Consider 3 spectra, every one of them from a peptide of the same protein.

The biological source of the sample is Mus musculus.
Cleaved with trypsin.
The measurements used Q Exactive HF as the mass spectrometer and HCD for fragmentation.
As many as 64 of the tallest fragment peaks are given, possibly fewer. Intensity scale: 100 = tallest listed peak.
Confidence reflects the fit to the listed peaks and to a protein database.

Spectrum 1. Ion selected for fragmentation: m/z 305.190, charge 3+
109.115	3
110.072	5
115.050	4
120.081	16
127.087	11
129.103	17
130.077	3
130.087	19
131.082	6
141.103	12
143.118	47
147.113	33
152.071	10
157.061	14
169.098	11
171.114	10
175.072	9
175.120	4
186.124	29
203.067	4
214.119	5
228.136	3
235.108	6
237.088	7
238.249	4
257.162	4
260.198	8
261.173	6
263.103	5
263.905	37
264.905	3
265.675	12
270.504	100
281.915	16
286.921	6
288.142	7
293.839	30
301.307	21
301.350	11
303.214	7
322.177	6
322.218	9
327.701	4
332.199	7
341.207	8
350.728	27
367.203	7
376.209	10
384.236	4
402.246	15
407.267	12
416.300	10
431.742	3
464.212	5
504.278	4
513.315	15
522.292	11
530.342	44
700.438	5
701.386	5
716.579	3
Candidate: NVGLNLRK
Confidence: very strong
Peak annotations:
109.115	3 = ?
110.072	5 = ?
115.050	4 = ?
120.081	16 = ?
127.087	11 = ?
129.103	17 = y1-H2O
130.077	3 = ?
130.087	19 = y1-NH3
131.082	6 = ?
141.103	12 = ?
143.118	47 = ?
147.113	33 = y1
152.071	10 = ?
157.061	14 = ?
169.098	11 = ?
171.114	10 = ?
175.072	9 = ?
175.120	4 = ?
186.124	29 = a2
203.067	4 = ?
214.119	5 = b2
228.136	3 = ?
235.108	6 = ?
237.088	7 = ?
238.249	4 = ?
257.162	4 = y4-NH3^2+
260.198	8 = ?
261.173	6 = ?
263.103	5 = ?
263.905	37 = ?
264.905	3 = ?
265.675	12 = y4^2+
270.504	100 = ?
281.915	16 = ?
286.921	6 = ?
288.142	7 = ?
293.839	30 = ?
301.307	21 = ?
301.350	11 = ?
303.214	7 = y2
322.177	6 = ?
322.218	9 = y5^2+
327.701	4 = ?
332.199	7 = ?
341.207	8 = ?
350.728	27 = y6^2+
367.203	7 = b4-NH3
376.209	10 = ?
384.236	4 = b7^2+
402.246	15 = ?
407.267	12 = ?
416.300	10 = y3
431.742	3 = ?
464.212	5 = ?
504.278	4 = ?
513.315	15 = y4-NH3
522.292	11 = ?
530.342	44 = y4
700.438	5 = y6
701.386	5 = ?
716.579	3 = ?

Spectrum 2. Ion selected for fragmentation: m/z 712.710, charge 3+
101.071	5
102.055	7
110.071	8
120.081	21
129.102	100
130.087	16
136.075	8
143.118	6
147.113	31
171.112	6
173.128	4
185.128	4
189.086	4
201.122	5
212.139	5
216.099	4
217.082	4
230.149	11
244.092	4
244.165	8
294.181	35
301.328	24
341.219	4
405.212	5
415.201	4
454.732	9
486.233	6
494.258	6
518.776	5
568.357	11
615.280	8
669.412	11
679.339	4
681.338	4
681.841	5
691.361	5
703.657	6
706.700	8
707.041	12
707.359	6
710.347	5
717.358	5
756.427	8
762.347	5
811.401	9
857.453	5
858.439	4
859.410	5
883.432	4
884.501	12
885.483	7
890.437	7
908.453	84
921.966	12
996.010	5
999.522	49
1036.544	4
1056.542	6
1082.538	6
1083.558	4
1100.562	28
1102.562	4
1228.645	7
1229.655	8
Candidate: GIRQLTSQDTKPTCLAEFK
Confidence: very strong
Peak annotations:
101.071	5 = immonium Q
102.055	7 = immonium E
110.071	8 = ?
120.081	21 = immonium F
129.102	100 = y1-H2O
130.087	16 = y1-NH3
136.075	8 = ?
143.118	6 = a2
147.113	31 = y1
171.112	6 = b2
173.128	4 = ?
185.128	4 = LA internal
189.086	4 = TS internal
201.122	5 = ?
212.139	5 = TK-H2O internal
216.099	4 = SQ internal
217.082	4 = DT internal
230.149	11 = TK internal
244.092	4 = QD internal
244.165	8 = ?
294.181	35 = y2
301.328	24 = ?
341.219	4 = ?
405.212	5 = y3-H2O
415.201	4 = PTCL internal
454.732	9 = y8^2+
486.233	6 = ?
494.258	6 = y4
518.776	5 = y9^2+
568.357	11 = b5
615.280	8 = PTCLAE internal
669.412	11 = b6
679.339	4 = ?
681.338	4 = ?
681.841	5 = y12-H2O^2+
691.361	5 = ?
703.657	6 = ?
706.700	8 = prec-H2O^3+
707.041	12 = prec-NH3^3+
707.359	6 = ?
710.347	5 = y6
717.358	5 = ?
756.427	8 = b7
762.347	5 = ?
811.401	9 = y7
857.453	5 = b16^2+
858.439	4 = ?
859.410	5 = ?
883.432	4 = ?
884.501	12 = b8
885.483	7 = ?
890.437	7 = y8-H2O
908.453	84 = y8
921.966	12 = b17^2+
996.010	5 = ?
999.522	49 = b9
1036.544	4 = y9
1056.542	6 = ?
1082.538	6 = b10-H2O
1083.558	4 = b10-NH3
1100.562	28 = b10
1102.562	4 = ?
1228.645	7 = b11
1229.655	8 = b11 M+1

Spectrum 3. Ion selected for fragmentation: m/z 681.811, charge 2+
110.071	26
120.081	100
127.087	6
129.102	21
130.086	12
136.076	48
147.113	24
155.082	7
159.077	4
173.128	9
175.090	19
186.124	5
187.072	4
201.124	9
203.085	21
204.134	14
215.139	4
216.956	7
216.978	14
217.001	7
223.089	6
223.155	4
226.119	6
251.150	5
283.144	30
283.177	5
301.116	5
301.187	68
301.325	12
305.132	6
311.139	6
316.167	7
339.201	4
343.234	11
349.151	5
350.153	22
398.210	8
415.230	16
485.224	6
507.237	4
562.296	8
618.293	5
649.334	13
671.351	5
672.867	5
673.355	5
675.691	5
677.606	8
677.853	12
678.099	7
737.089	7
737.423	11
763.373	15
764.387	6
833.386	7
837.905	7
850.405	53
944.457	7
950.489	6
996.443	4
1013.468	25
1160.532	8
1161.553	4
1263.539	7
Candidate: VCFYSNSFNPGK
Confidence: very strong
Peak annotations:
110.071	26 = ?
120.081	100 = immonium F
127.087	6 = PG-CO internal
129.102	21 = y1-H2O
130.086	12 = y1-NH3
136.076	48 = immonium Y
147.113	24 = y1
155.082	7 = PG internal
159.077	4 = ?
173.128	9 = ?
175.090	19 = a2
186.124	5 = y2-H2O
187.072	4 = ?
201.124	9 = ?
203.085	21 = b2
204.134	14 = y2
215.139	4 = ?
216.956	7 = ?
216.978	14 = ?
217.001	7 = ?
223.089	6 = ?
223.155	4 = ?
226.119	6 = ?
251.150	5 = ?
283.144	30 = FY-CO internal
283.177	5 = y3-H2O
301.116	5 = ?
301.187	68 = y3
301.325	12 = ?
305.132	6 = ?
311.139	6 = FY internal
316.167	7 = y6-H2O^2+
339.201	4 = ?
343.234	11 = ?
349.151	5 = NSF internal
350.153	22 = b3
398.210	8 = ?
415.230	16 = y4
485.224	6 = ?
507.237	4 = y9^2+
562.296	8 = y5
618.293	5 = ?
649.334	13 = y6
671.351	5 = ?
672.867	5 = ?
673.355	5 = ?
675.691	5 = ?
677.606	8 = ?
677.853	12 = ?
678.099	7 = ?
737.089	7 = ?
737.423	11 = ?
763.373	15 = y7
764.387	6 = ?
833.386	7 = ?
837.905	7 = ?
850.405	53 = y8
944.457	7 = ?
950.489	6 = ?
996.443	4 = y9-NH3
1013.468	25 = y9
1160.532	8 = y10
1161.553	4 = ?
1263.539	7 = y11

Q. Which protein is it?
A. Protein-tyrosine kinase 2-beta (Ptk2b, Q9QVP9).

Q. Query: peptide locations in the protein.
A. VCFYSNSFNPGK (43-54), GIRQLTSQDTKPTCLAEFK (285-303), NVGLNLRK (912-919).

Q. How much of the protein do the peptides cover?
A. 39 out of 1009 residues (4%).